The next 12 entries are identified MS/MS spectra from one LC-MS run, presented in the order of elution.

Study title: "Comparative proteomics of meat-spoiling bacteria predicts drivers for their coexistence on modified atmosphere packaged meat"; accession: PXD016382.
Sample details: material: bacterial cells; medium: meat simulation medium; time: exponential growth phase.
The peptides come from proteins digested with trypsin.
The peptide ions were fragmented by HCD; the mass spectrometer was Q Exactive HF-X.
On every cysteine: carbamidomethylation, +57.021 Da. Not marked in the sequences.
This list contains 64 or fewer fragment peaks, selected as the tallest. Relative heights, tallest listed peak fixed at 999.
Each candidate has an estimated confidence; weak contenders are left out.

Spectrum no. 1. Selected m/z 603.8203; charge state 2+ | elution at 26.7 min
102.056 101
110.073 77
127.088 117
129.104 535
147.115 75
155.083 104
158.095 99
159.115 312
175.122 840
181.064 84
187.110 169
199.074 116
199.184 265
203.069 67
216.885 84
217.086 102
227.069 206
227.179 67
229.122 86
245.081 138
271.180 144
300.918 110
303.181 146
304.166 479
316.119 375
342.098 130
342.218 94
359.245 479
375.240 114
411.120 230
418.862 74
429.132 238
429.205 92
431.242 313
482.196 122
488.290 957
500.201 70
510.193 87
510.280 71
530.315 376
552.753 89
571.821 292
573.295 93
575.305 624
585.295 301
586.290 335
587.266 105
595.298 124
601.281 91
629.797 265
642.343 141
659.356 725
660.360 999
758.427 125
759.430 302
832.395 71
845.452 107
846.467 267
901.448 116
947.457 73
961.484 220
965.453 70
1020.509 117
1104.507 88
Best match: KIM(+15.99)EQADSLR (prob. 0.90)
Fragment ions: E immonium = 102.06, y1-NH3 = 158.10, y1 = 175.12, y2-NH3 = 271.18, y3 = 375.24, precursor-NH3²⁺ = 595.30, b7 = 832.40, y8 = 965.45

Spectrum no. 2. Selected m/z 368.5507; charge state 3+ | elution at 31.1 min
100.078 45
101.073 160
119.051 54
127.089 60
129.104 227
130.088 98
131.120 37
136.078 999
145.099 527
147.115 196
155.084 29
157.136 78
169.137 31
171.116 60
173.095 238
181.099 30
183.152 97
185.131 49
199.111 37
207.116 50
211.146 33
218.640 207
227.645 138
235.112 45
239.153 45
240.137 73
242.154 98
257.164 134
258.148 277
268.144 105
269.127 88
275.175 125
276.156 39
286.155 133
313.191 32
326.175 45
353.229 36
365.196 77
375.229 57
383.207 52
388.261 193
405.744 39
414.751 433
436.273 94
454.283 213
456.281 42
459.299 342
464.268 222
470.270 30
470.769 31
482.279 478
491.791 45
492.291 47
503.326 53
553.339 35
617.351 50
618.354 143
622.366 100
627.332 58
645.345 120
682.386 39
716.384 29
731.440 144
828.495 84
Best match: ERPVYALQK (prob. 0.99)
Fragment ions: Q immonium = 101.07, y1-H2O = 129.10, y1-NH3 = 130.09, Y immonium = 136.08, y1 = 147.12, internal-AL-CO = 157.14, internal-AL = 185.13, internal-YA-CO = 207.12, internal-YA = 235.11, internal-LQ = 242.15, y2-H2O = 257.16, y2-NH3 = 258.15, b2-H2O = 268.14, b2-NH3 = 269.13, y2 = 275.18, b2 = 286.16, internal-ALQ = 313.19, b3-H2O = 365.20, b3 = 383.21, y3 = 388.26, a4 = 454.28, y4 = 459.30, b4-H2O = 464.27, b4 = 482.28, a5 = 617.35, y5 = 622.37, b5-H2O = 627.33, b5 = 645.35, b6 = 716.38
Looks chimeric with: TATPLDKVEK/3 at m/z 367.88, with b2 = 173.10, y3 = 375.23, y4 = 503.33, y5 = 618.35, y6 = 731.44, y7 = 828.50

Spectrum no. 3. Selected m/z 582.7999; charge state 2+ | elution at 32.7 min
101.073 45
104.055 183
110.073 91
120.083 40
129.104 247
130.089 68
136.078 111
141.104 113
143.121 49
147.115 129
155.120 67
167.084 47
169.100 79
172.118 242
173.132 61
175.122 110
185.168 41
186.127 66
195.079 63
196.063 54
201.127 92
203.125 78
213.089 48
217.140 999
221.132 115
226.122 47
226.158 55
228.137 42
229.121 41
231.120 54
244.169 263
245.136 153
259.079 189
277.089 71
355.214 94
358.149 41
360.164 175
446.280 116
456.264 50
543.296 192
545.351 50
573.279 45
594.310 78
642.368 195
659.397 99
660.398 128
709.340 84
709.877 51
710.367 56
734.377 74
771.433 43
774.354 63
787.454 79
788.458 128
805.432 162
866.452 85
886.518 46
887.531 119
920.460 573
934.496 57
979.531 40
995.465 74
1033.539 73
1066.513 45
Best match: MIDYVSTHAK (prob. 0.99)
Fragment ions: M immonium = 104.06, H immonium = 110.07, y1-H2O = 129.10, y1-NH3 = 130.09, Y immonium = 136.08, y1 = 147.12, y2-NH3 = 201.13, a2 = 217.14, internal-ID = 229.12, b2 = 245.14, y3 = 355.21, b3 = 360.16, y4 = 456.26, y5 = 543.30, y6 = 642.37, y7 = 805.43, y8 = 920.46, y9 = 1033.54
Looks chimeric with: EM(+15.99)VQNVSAIR/2 at m/z 581.81, with y1 = 175.12, b2 = 277.09, y4 = 446.28, y5 = 545.35, y6 = 659.40, y7 = 787.45, y8 = 886.52

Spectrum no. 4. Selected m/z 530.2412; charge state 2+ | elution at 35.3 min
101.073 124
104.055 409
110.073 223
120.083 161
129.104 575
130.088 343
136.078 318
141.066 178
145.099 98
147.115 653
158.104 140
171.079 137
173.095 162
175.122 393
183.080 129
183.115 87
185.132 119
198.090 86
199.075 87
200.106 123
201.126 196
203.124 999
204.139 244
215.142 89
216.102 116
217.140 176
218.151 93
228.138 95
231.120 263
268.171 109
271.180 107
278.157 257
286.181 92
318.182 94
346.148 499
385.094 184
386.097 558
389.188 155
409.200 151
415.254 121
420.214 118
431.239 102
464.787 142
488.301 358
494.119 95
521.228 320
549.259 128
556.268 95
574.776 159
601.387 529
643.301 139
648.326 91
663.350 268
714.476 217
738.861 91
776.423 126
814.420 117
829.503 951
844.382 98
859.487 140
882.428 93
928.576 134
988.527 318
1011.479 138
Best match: QSSNSFMMK (prob. 0.99)
Fragment ions: a1 = 101.07, M immonium = 104.06, F immonium = 120.08, y1-H2O = 129.10, y1-NH3 = 130.09, y1 = 147.12, b2-H2O = 198.09, b2-NH3 = 199.08, b2 = 216.10, y2 = 278.16, y3 = 409.20, y4 = 556.27, y5 = 643.30, y7 = 844.38
Looks chimeric with: MVDIIANKR/2 at m/z 530.31, with y1 = 175.12, b2 = 231.12, b3 = 346.15, y4 = 488.30, y5 = 601.39, y6 = 714.48, y7 = 829.50, y8 = 928.58

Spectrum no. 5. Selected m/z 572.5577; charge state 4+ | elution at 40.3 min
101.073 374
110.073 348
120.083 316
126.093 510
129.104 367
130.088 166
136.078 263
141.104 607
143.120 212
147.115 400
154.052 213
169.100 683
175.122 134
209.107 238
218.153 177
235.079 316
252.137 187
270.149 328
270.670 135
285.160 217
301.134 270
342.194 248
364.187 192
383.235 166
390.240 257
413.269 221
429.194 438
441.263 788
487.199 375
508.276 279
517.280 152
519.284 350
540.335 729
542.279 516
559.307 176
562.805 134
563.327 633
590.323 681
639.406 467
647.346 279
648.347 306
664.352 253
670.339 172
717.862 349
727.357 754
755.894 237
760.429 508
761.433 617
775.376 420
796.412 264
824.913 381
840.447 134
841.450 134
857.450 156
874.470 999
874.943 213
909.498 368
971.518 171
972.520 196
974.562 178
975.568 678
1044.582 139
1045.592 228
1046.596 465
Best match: RGQVVVVDGERDEALFNQQK (prob. 0.99)
Fragment ions: Q immonium = 101.07, F immonium = 120.08, y1-H2O = 129.10, y1-NH3 = 130.09, y1 = 147.12, b5²⁺ = 270.67, internal-GQV = 285.16, b3 = 342.19, a4 = 413.27, b4 = 441.26, y4 = 517.28, b5 = 540.34, b6 = 639.41, b12-NH3²⁺ = 647.35, y5 = 664.35, y12²⁺ = 717.86, b14²⁺ = 755.89, y13²⁺ = 775.38, y14²⁺ = 824.91

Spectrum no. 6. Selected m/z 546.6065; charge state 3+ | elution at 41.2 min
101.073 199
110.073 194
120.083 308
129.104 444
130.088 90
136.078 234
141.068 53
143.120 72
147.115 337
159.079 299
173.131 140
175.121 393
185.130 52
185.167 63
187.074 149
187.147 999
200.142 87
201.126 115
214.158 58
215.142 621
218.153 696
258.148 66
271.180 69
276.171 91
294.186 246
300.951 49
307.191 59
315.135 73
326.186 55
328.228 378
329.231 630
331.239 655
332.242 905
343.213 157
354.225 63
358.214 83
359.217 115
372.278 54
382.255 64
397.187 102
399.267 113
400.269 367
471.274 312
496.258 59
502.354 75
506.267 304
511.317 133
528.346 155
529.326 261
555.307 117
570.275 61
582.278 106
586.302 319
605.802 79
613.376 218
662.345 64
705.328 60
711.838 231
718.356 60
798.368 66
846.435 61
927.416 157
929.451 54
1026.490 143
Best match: DAQIAFEKNDPDFK (prob. 0.99)
Fragment ions: Q immonium = 101.07, F immonium = 120.08, y1-H2O = 129.10, y1-NH3 = 130.09, y1 = 147.12, a2 = 159.08, b2 = 187.07, y2 = 294.19, b3 = 315.14, y4 = 506.27, y9²⁺ = 570.28, y10²⁺ = 605.80, y11²⁺ = 662.35

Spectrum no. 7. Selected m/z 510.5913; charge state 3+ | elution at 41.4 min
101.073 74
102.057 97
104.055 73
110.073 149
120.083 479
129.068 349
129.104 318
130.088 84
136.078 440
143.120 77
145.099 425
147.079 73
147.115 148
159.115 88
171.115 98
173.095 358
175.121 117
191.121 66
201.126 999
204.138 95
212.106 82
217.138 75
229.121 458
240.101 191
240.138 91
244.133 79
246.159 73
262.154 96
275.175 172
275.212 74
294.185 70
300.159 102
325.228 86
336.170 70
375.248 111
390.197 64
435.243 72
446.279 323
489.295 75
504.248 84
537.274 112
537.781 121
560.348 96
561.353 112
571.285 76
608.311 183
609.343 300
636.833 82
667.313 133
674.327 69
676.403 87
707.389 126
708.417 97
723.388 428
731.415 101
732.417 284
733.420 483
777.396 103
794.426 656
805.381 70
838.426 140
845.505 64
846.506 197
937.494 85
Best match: EQPTHVMVAFDAGK (prob. 0.99)
Fragment ions: Q immonium = 101.07, a1 = 102.06, M immonium = 104.06, H immonium = 110.07, F immonium = 120.08, y1-H2O = 129.10, y1-NH3 = 130.09, y1 = 147.12, y2 = 204.14, b2-H2O = 240.10, y3 = 275.18, internal-PTH = 336.17, internal-PTHV = 435.24, y5 = 537.27, y10²⁺ = 537.78, y6 = 608.31, y12²⁺ = 636.83, b7-H2O = 805.38, y8 = 838.43, y9 = 937.49

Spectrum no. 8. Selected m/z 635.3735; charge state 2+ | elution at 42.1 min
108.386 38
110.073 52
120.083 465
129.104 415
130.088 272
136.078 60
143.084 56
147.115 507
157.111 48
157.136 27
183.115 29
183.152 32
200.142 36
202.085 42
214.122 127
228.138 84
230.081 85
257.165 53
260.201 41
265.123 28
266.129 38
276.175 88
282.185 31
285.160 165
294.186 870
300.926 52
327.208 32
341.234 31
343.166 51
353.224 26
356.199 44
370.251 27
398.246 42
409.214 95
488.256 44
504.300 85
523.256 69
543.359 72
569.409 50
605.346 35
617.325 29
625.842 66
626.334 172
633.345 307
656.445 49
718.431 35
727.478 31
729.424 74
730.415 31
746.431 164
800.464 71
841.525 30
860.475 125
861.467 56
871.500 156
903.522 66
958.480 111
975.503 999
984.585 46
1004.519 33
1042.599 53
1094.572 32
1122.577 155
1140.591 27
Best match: LNSNNASPLVLK (prob. 0.95)
Fragment ions: y1-H2O = 129.10, y1-NH3 = 130.09, y1 = 147.12, a2 = 200.14, b2 = 228.14, y2 = 260.20, y5 = 569.41, y6 = 656.45, y7 = 727.48, y8 = 841.53, y10 = 1042.60
Looks chimeric with: AAAAIAAGEPLSVK/2 at m/z 634.86, with b2 = 143.08, b3 = 214.12, b4 = 285.16, b5 = 398.25, y5 = 543.36, y7 = 729.42, y8 = 800.46, y9 = 871.50, y10 = 984.59

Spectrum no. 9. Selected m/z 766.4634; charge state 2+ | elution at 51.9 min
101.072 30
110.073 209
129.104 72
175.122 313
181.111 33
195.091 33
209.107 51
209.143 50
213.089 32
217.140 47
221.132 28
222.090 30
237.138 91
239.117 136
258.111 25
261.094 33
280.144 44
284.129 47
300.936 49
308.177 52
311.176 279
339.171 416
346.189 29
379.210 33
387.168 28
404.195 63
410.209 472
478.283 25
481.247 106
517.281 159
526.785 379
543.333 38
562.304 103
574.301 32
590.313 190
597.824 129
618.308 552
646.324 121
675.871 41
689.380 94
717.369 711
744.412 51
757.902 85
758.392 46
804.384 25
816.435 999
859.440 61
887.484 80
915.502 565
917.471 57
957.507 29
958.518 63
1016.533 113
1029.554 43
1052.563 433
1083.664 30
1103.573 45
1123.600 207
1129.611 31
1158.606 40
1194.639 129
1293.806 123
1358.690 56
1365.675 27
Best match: THPLTNLVLPGITR (prob. 0.90)
Fragment ions: H immonium = 110.07, y1 = 175.12, b2 = 239.12, a3 = 308.18, y5 = 543.33, y10 = 1083.66, y12 = 1293.81
Looks chimeric with: APDFSVLDNGLEEK/2 at m/z 767.39, with b3 = 284.13, y7 = 804.38, y8 = 917.47, y10 = 1103.57, y12 = 1365.68

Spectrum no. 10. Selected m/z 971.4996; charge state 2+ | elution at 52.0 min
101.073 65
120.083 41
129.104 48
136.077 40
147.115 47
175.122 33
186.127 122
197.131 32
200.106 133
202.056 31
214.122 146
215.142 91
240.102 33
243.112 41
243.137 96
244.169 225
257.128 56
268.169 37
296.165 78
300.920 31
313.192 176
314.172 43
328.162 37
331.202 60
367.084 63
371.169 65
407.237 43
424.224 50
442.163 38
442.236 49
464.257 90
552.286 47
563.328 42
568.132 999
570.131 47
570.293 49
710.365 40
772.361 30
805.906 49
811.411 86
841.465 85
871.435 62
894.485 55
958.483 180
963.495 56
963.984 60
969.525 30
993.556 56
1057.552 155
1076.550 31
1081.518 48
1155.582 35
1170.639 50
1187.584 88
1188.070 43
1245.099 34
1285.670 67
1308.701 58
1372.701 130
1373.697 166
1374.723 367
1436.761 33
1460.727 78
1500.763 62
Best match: ELAQQSDIVFTM(+15.99)VGYPK (prob. 0.99)
Fragment ions: Q immonium = 101.07, F immonium = 120.08, y1-H2O = 129.10, Y immonium = 136.08, y1 = 147.12, a2 = 215.14, b2 = 243.14, y2 = 244.17, b3-H2O = 296.17, internal-LAQ = 313.19, b3 = 314.17, y3 = 407.24, b4-H2O = 424.22, b4 = 442.24, y4 = 464.26, b5-H2O = 552.29, y5 = 563.33, b5 = 570.29, y6 = 710.37, b7 = 772.36, y14-H2O²⁺ = 805.91, y7 = 811.41, y8-CH4SO = 894.49, y8 = 958.48, y9-CH4SO = 993.56, y9 = 1057.55, y10 = 1170.64, y11 = 1285.67, y12-CH4SO = 1308.70, y12 = 1372.70, y12 isotope = 1373.70, y13-CH4SO = 1436.76, b13-H2O = 1460.73, y13 = 1500.76

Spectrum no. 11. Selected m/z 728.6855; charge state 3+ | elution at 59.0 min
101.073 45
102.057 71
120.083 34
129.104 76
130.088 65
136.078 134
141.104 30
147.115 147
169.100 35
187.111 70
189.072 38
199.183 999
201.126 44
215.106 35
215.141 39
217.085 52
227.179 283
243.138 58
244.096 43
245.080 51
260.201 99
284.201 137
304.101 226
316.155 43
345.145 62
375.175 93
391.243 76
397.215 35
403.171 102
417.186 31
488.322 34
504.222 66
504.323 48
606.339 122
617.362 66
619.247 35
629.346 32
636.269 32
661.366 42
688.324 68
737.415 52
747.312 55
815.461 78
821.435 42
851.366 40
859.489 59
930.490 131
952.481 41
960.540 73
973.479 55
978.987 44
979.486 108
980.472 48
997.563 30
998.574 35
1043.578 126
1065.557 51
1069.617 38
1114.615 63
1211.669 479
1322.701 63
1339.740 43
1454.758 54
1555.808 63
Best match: SKDEDLYEDETEIEDLLK (prob. 0.90)
Fragment ions: E immonium = 102.06, y1-H2O = 129.10, y1-NH3 = 130.09, Y immonium = 136.08, y1 = 147.12, y2 = 260.20, y5 = 617.36, b6 = 688.32, y7 = 859.49, y8 = 960.54

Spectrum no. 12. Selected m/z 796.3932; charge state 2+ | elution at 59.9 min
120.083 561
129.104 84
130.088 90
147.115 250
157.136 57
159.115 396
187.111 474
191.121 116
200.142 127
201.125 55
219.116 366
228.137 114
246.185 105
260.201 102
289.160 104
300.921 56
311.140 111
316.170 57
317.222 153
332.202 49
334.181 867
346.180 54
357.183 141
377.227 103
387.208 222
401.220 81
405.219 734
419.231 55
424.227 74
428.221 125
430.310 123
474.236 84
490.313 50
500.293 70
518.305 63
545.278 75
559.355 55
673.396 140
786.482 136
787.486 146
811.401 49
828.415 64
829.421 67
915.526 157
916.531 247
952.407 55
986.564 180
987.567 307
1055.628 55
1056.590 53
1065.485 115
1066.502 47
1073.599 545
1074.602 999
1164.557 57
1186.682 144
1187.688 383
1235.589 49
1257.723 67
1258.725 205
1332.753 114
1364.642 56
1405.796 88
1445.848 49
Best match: NLEAVLECEIMDR (prob. 0.90)
Fragment ions: a2 = 200.14, b2 = 228.14, b3 = 357.18, b4 = 428.22, y7 = 952.41, y8 = 1065.49, y9 = 1164.56, y10 = 1235.59, y11 = 1364.64
Looks chimeric with: SVFAISAEINELAVK/2 at m/z 795.95, with y1 = 147.12, b2 = 187.11, y2 = 246.19, y3 = 317.22, b3 = 334.18, b4 = 405.22, y4 = 430.31, b5 = 518.31, y5 = 559.36, y6 = 673.40, y7 = 786.48, y8 = 915.53, y9 = 986.56, y10 = 1073.60, y11 = 1186.68, y12 = 1257.72